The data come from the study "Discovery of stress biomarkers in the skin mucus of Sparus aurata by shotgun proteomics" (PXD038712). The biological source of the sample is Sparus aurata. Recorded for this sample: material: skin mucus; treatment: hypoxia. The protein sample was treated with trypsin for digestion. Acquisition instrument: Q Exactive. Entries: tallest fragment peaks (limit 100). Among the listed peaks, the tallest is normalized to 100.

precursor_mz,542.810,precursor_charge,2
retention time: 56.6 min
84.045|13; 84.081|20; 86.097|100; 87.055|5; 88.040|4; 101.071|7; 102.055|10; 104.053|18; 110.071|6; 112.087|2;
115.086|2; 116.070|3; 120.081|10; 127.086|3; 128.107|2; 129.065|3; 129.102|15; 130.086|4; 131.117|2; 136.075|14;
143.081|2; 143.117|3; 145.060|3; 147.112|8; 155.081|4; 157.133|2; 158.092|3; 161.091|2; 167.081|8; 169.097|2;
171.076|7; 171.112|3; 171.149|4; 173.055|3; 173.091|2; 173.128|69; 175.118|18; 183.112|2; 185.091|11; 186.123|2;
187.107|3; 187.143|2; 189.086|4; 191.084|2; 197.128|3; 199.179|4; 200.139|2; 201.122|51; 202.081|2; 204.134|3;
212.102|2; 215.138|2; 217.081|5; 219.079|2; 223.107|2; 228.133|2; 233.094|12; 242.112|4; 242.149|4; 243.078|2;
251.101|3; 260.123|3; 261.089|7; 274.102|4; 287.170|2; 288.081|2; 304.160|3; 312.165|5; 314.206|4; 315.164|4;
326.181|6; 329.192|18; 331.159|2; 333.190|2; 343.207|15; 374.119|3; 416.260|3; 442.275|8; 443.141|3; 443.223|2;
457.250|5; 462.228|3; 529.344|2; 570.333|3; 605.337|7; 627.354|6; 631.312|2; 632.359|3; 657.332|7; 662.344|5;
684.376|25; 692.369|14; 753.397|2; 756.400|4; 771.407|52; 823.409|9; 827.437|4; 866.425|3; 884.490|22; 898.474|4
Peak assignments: y1 +R (175.118) | y3 +PG (329.192) | y4 +Q (457.250) | y5 +L (570.333) | y6 +G (627.354) | y7 +G (684.376) | y8 +S (771.407) | y9 +I (884.490) | b2 +SI (201.122) | b3 +I (314.206) | y1-NH3 (158.092) | y3-NH3 (312.165) | y8-H2O (753.397) | b2-H2O (183.112) | a2 (173.128) | int PG-CO (127.086) | int GL-CO (143.117) | int SG (145.060) | int PG (155.081) | int GL (171.112) | int SGG (202.081) | int GGL (228.133) | int LQ (242.149) | int ISGG (315.164) | immonium Q-NH3 (84.045) | immonium L/I (86.097) | immonium Q (101.071) | immonium R-NH3 (112.087)
Candidate peptides:
1. SIISGGLQPGR | secure
PTMs: none
Formula: C46H81N15O15
Monoisotopic mass: 1083.6037 Da
Protein: Galectin (LOC115574269, A0A671VTX0)
Protein positions: 225-235
Taxon: Sparus aurata
Measured neutral mass: 1083.605 Da
Residues whose order the peaks leave open: S1-I2, P9-G10